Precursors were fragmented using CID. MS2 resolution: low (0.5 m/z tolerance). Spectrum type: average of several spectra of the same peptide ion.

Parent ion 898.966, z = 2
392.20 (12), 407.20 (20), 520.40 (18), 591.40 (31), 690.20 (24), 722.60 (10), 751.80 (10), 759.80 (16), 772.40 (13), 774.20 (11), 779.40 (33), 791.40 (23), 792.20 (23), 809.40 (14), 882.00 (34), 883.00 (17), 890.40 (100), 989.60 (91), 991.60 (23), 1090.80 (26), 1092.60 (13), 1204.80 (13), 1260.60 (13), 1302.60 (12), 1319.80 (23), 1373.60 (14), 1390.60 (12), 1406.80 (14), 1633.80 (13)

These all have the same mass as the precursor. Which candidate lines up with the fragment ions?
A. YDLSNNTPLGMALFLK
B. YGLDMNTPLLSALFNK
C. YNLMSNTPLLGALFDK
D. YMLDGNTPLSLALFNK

Option A, YDLSNNTPLGMALFLK. In terms of matched b and y ions, the counts are 12 for A, 2 for B, 3 for C and 4 for D.

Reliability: 99%
Assigned peaks:
mz,ion
392.20,b3
407.20,y3
520.40,y4
591.40,y5
690.20,b6-NH3
722.60,y6
759.80,y14²⁺
779.40,y7
791.40,b7-NH3
890.40,p-H2O²⁺
989.60,y9
1090.80,y10
1204.80,y11
1260.60,b12-NH3
1373.60,b13-NH3
1390.60,b13
1633.80,y15 or b15-NH3